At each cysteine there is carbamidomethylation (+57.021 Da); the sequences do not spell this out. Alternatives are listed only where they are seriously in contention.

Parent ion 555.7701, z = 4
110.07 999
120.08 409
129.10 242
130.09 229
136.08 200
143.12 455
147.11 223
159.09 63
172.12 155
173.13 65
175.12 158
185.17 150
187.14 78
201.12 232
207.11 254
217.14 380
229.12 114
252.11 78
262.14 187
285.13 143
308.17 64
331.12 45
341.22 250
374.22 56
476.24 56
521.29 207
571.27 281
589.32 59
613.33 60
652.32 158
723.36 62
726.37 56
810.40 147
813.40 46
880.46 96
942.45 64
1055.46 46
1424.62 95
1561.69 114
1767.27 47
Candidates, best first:
- LGLDIFHTDEEHSHIDVDK: 0.99
PTMs: none
Chemical formula: C97H146N26O34
Calculated mass: 2219.0495 Da
Precursor error: +0.8 ppm
Neutral mass: 2219.051 Da
Marked peaks: 110.07 immonium H; 120.08 immonium F; 129.10 y1-H2O; 130.09 y1-NH3; 143.12 a2; 147.11 y1; 201.12 LD-CO internal; 229.12 LD internal; 262.14 y2; 285.13 FH internal; 476.24 y4; 571.27 b10 2+; 589.32 y5; 726.37 y6; 813.40 y7; 1424.62 y12; 1561.69 y13
Likely interfering peptide: MIINHNMSAMFAQR [z=3] - 175.12 y1; 374.22 y3; 521.29 y4; 652.32 y5; 723.36 b6; 810.40 y7

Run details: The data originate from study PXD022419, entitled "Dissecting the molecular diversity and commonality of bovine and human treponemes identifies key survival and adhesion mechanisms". Conditions of this sample: organism: Treponema pedis; material: cell pellet. Peptides were generated by digestion with trypsin. The mass spectrometer used for acquisition was Q Exactive.